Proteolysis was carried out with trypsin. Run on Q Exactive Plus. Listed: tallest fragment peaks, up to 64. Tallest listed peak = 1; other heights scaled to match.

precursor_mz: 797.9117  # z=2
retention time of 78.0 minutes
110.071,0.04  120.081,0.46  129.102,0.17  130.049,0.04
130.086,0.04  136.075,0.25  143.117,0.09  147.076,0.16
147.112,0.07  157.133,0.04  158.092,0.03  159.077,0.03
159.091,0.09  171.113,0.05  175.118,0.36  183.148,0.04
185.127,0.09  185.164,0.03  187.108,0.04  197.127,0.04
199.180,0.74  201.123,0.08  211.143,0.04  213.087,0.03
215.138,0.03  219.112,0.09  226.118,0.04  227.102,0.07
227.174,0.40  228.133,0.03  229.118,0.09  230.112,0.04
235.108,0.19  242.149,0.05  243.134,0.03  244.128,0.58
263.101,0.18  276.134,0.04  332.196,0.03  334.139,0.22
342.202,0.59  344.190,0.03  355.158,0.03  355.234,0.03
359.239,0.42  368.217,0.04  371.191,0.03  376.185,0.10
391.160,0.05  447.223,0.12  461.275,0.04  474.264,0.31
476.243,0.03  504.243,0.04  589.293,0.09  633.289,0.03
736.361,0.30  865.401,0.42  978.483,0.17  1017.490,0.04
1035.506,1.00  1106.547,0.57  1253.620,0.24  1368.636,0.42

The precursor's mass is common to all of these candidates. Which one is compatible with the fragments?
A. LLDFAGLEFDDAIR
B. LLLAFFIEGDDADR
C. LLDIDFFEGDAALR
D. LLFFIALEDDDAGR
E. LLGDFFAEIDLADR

A.

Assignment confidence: secure
Assigned peaks: 120.081 = immonium F; 143.117 = GL-CO internal; 157.133 = AI-CO internal; 158.092 = y1-NH3; 171.113 = GL internal; 175.118 = y1; 185.127 = AI internal; 199.180 = a2; 201.123 = LD-CO internal; 215.138 = LE-CO internal; 219.112 = FA internal; 227.174 = b2; 229.118 = LD internal; 235.108 = DF-CO internal; 242.149 = AGL internal; 243.134 = LE internal; 263.101 = DF internal; 276.134 = FAG internal; 334.139 = DFA internal; 342.202 = b3; 359.239 = y3; 371.191 = AGLE internal; 376.185 = LDF internal; 391.160 = DFAG internal; 447.223 = LDFA internal; 474.264 = y4; 589.293 = y5; 736.361 = y6; 865.401 = y7; 978.483 = y8; 1017.490 = y9-H2O; 1035.506 = y9; 1106.547 = y10; 1253.620 = y11; 1368.636 = y12